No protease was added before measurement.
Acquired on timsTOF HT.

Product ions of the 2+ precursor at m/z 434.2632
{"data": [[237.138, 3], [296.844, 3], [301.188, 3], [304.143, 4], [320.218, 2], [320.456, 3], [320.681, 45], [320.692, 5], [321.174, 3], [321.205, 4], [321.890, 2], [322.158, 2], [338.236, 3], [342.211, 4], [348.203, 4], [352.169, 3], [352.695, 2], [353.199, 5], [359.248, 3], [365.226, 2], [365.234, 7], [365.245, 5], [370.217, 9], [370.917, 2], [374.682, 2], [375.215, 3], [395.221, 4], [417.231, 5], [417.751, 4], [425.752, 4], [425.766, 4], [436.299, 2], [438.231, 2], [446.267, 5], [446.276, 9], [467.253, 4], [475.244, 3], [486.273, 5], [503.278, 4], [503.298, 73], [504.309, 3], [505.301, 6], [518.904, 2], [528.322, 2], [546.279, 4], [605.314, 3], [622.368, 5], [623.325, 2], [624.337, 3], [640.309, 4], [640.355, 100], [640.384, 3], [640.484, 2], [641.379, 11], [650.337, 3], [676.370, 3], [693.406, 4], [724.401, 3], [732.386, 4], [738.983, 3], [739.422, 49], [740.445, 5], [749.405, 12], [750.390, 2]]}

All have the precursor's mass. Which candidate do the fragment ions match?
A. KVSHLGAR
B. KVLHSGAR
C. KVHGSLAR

C (KVHGSLAR). Tally of matched b and y ions: 6 for A, 6 for B and 9 for C.

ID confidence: near certain, 99%
Peak assignments:
320.681: y6^2
342.211: y3-NH3
348.203: b3-NH3
365.226: b3
370.217: y7^2
425.752: precursor-NH3^2
446.276: y4
486.273: y5-NH3
503.298: y5
622.368: b6
623.325: y6-NH3
640.355: y6
676.370: b7-NH3
693.406: b7
739.422: y7